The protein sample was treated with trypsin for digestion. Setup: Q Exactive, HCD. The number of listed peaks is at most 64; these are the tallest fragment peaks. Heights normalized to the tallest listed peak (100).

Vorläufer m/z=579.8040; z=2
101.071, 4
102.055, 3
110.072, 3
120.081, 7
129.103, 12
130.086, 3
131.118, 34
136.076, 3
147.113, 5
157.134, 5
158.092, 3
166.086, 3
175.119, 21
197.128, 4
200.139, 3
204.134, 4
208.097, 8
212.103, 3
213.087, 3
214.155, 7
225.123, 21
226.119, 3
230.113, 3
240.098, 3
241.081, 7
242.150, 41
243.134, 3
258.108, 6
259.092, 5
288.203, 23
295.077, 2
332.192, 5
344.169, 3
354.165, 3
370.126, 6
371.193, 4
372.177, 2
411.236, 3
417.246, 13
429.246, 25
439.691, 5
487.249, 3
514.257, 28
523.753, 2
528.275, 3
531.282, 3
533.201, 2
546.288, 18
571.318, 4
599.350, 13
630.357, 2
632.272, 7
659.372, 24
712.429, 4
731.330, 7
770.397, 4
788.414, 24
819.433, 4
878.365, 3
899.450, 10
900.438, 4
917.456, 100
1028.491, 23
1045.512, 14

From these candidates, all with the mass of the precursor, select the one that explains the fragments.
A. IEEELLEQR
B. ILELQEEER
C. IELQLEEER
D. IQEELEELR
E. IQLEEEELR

Option: D; peptide: IQEELEELR.

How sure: near certain
Matched peaks: [(101.071, "immonium Q"), (102.055, "immonium E"), (158.092, "y1-NH3"), (175.119, "y1"), (214.155, "a2"), (225.123, "b2-NH3"), (230.113, "QE-CO internal"), (240.098, "QE-H2O internal"), (241.081, "EE-H2O internal"), (242.150, "b2"), (243.134, "EL internal"), (258.108, "QE internal"), (259.092, "EE internal"), (288.203, "y2"), (354.165, "b3-NH3"), (371.193, "b3"), (372.177, "EEL internal"), (417.246, "y3"), (514.257, "y8-H2O 2+"), (528.275, "y4-H2O"), (546.288, "y4"), (659.372, "y5"), (788.414, "y6"), (899.450, "y7-H2O"), (900.438, "y7-NH3"), (917.456, "y7"), (1028.491, "y8-NH3"), (1045.512, "y8")]